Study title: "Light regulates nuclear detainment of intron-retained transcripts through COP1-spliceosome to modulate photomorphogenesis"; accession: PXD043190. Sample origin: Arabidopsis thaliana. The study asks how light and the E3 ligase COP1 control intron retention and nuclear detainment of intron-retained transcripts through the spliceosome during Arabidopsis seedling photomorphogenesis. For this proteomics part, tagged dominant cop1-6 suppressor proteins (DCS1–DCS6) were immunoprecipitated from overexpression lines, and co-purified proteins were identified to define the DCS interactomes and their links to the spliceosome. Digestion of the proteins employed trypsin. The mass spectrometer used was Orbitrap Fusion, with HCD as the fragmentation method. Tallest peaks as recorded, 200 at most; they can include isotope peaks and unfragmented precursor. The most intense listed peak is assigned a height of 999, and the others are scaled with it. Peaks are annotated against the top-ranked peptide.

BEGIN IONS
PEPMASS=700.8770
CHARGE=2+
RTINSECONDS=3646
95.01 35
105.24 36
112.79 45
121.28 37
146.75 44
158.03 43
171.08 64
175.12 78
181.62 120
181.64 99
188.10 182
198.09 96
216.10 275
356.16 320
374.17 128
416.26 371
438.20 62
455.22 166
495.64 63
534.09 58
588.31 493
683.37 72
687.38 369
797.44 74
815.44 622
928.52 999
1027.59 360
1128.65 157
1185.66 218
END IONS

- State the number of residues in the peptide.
  A total of 14 residues.

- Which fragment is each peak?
  y1 at 175.12, a2 at 188.10, b2-18 at 198.09, b2 at 216.10, b4-18 at 356.16, b4 at 374.17, y4 at 416.26, b5-18 at 455.22, y6 at 588.31, y7 at 687.38, y8-18 at 797.44, y8 at 815.44, y9 at 928.52, y10 at 1027.59, y11 at 1128.65, y12 at 1185.66

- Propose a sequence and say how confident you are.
  1. NTGTVLQVGDGIAR (99%)

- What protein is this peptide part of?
  ATP synthase subunit alpha, chloroplastic (atpA, P56757), residues 28 to 41.

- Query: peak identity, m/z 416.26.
  It is y4 at m/z 416.26: the last 4 residues (GIAR), charge 1+.

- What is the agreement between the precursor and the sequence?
  Expected m/z 700.8782; deviation -1.8 ppm.

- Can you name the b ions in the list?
  b2 and b4.